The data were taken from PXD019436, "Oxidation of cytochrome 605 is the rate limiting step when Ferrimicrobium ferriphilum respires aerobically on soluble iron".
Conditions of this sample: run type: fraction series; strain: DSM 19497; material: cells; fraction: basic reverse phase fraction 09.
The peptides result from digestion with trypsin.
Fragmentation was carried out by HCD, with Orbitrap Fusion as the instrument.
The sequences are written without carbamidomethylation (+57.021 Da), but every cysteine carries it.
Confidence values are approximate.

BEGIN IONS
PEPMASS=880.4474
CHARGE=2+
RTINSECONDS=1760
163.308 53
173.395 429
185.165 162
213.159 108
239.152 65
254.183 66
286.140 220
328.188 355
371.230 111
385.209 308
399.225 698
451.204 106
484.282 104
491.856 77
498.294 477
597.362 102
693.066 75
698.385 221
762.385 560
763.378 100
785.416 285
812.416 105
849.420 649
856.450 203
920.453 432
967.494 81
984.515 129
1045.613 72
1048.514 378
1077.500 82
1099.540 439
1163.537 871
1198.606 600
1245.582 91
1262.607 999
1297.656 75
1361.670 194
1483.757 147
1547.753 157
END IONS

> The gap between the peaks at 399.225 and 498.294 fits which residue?
Observed 99.069, residue mass 99.068, matched to valine (V).

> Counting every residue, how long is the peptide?
The peptide is 16 residues long.

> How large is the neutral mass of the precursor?
1758.880 Da, where the mass equals 2 times (m/z − 1.00728).

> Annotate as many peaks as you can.
185.165 a2, 213.159 b2, 286.140 int(DAV), 328.188 b3, 371.230 a4, 385.209 int(DAVV), 399.225 b4, 498.294 b5, 597.362 b6, 698.385 y6-CH4SO, 762.385 y6, 785.416 y7-CH4SO, 849.420 y7, 856.450 y8-CH4SO, 920.453 y8, 984.515 y9-CH4SO, 1048.514 y9, 1099.540 y10-CH4SO, 1163.537 y10, 1198.606 y11-CH4SO, 1245.582 y11-NH3, 1262.607 y11, 1361.670 y12, 1547.753 y14

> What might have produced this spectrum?
VIDAVVDQASPTLEM(+15.99)R (99%)